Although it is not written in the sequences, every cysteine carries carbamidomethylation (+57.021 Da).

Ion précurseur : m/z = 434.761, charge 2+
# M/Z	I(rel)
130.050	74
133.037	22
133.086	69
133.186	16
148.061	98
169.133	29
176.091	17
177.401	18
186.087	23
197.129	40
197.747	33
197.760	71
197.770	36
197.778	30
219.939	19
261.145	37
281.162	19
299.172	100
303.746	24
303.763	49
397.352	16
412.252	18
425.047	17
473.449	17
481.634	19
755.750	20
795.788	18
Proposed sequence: QGLLPVLE [firm]
Modifications: none
Cleavage: one end was not made by the enzyme
Order not shown by the fragments: Q1-G2, P5-V6
What each peak is:
130.050 → y1-18
148.061 → y1
186.087 → b2
261.145 → y2
281.162 → b3-18
299.172 → b3
412.252 → b4

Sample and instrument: Species sampled: Equus caballus. Recorded for this sample: material: dental pulp of cheek tooth; extract: guanidine hydrochloride extract. The protein sample was treated with trypsin for digestion. For these measurements the instrument was Q Exactive HF.